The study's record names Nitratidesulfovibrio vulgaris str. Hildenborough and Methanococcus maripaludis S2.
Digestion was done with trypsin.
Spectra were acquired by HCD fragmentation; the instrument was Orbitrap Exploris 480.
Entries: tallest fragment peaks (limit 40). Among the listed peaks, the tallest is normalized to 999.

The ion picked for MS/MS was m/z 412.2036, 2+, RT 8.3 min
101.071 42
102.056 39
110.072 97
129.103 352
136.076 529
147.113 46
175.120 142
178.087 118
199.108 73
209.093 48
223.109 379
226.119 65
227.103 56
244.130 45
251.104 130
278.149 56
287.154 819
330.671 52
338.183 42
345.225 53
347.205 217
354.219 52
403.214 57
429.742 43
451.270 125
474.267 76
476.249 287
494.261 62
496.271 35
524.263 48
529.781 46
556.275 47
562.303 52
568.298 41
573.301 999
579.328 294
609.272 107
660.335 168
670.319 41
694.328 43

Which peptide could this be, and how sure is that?
YSPETAR, firm

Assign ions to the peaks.
573.301 → y5
287.154 → y5(2+)
136.076 → Y immonium
223.109 → a2
476.249 → y4
347.205 → y3
660.335 → y6
175.120 → y1
251.104 → b2
199.108 → int(PE-CO)
227.103 → int(PE)
278.149 → y5-H2O(2+)
330.671 → y6(2+)
209.093 → int(PE-H2O)
556.275 → y5-NH3
102.056 → E immonium

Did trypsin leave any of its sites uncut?
None present.

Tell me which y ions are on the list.
y1, y3, y4, y5 and y6.